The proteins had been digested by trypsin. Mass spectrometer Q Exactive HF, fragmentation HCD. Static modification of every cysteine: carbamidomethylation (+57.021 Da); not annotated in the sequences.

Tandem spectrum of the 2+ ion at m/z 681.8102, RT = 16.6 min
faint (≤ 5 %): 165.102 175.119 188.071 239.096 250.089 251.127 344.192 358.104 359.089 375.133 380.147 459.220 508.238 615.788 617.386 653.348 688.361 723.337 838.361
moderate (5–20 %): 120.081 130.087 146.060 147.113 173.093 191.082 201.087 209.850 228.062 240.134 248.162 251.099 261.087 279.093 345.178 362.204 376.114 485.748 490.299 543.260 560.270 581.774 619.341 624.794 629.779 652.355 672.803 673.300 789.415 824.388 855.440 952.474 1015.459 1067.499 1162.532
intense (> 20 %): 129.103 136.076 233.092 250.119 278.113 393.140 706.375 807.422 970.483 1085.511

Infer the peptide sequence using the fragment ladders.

The precursor, m/z 681.8102 with charge state 2+, has neutral mass 1361.606 Da.

y series (read from the C-terminus; start 19.018, water plus a proton):
y1 147.113: +128.095 = K
y2 248.162: +101.049 = T
y3 362.204: +114.042 = N
y4 490.299: +128.095 = K
y5 619.341: +129.042 = E
y6 706.375: +87.034 = S
y7 807.422: +101.047 = T
y8 970.483: +163.061 = Y
y9 1085.511: +115.028 = D
The last y ion falls 277.10 short of MH+, which corresponds to perhaps N + Y (order unknown)

The b series is read from the N-terminus and starts from a proton (1.007):
b2 278.113: +277.106 = perhaps N + Y (order unknown)
b3 393.140: +115.027 = D

These steps get as far as <277.106>DYTSEKNTK, leaving the gaps open.

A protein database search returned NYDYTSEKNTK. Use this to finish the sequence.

NY accounts for the 277.106 gap (calc. 277.106).
The peptide's calculated mass is 1361.610 Da.

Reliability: near certain
Identified fragments:
129.103	y(1)-H2O
130.087	y(1)-NH3
136.076	imm. Y
147.113	y(1)
248.162	y(2)
250.119	a(2)
261.087	b(2)-NH3
278.113	b(2)
344.192	y(3)-H2O
345.178	y(3)-NH3
362.204	y(3)
375.133	b(3)-H2O
376.114	b(3)-NH3
380.147	internal DYT
393.140	b(3)
459.220	internal SEKN
485.748	y(8)++
490.299	y(4)
543.260	y(9)++
615.788	y(10)-H2O++
619.341	y(5)
624.794	y(10)++
672.803	prec-H2O++
673.300	prec-NH3++
688.361	y(6)-H2O
706.375	y(6)
789.415	y(7)-H2O
807.422	y(7)
952.474	y(8)-H2O
970.483	y(8)
1067.499	y(9)-H2O
1085.511	y(9)